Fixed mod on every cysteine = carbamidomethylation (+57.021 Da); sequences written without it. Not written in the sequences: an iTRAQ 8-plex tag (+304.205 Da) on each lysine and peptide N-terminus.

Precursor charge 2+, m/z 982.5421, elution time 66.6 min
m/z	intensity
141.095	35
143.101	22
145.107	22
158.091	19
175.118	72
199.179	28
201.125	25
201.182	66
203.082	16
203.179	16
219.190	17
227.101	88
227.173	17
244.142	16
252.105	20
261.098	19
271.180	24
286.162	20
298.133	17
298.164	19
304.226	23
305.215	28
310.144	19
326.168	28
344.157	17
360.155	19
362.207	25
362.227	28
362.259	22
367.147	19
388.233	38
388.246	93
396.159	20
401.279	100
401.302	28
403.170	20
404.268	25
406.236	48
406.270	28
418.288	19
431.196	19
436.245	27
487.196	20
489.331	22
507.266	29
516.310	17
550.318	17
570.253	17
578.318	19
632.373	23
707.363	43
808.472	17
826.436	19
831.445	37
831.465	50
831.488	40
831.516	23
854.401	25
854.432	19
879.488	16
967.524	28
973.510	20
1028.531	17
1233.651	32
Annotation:
y1 +R: 175.118
y4 +DLI: 516.310
y7 +AML: 831.465
y11: 1233.651
y1-NH3: 158.091
y2-NH3: 271.180
y9-NH3: 1028.531
intact tag: 305.215
Possible sequences:
  TPEVSTVDAMLDLIR (0.90)
Modifications: only the fixed ones
Molecular formula: C78[13C]7H146N21[15N]O28S
Error: +4.8 ppm
Matched intensity: 14%
Cleavages seen: 4 of 14
From protein: Excitatory amino acid transporter 3 (Slc1a1, P51907)
Residues: 133-147
Precursor neutral mass: 1963.070 Da

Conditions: Origin (species): Rattus norvegicus. The peptides come from proteins digested with trypsin. Spectra from TripleTOF 5600.